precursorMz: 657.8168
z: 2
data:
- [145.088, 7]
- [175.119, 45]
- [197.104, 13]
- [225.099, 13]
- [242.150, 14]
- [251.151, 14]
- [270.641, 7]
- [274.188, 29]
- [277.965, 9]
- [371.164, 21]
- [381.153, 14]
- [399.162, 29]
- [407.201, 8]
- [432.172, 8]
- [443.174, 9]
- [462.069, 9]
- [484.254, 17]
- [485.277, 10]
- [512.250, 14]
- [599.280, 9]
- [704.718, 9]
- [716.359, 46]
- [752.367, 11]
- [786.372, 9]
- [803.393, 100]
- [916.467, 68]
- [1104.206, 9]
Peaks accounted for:
ion	m/z
y_1 +R	175.12
y_2 +V	274.19
y_6	716.36
y_7 +S	803.39
y_8 +L	916.47
b_4	399.16
b_5 +L	512.25
b_6 +S	599.28
y_7-NH3	786.37
b_4-H2O	381.15
a_5	484.25
int. SH-CO	197.10
int. SH	225.10
int. HL	251.15
Candidate sequences:
#1 SSSHLSPSEEVR: 90%
PTMs: none | Formula: C53H87N17O22 | Calculated mass: 1313.6212 Da | Mass error: -1.6 ppm | Matched intensity: 76% | From protein: Protein TASOR 2 (TASOR2, Q5VWN6) | Protein positions: 1167-1178 | Neutral mass: 1313.619 Da | Residues whose order the peaks leave open: S1-H4, P7-E10

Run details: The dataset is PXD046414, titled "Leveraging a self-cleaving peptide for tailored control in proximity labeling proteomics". Sample source (organism): Homo sapiens. Experimental condition: material: cells; extract: streptavidin pull-down of biotinylated proteins. Peptides were generated by digestion with trypsin. Measured on Q Exactive HF. Charge deconvolution was applied to those fragments whose charge was readable.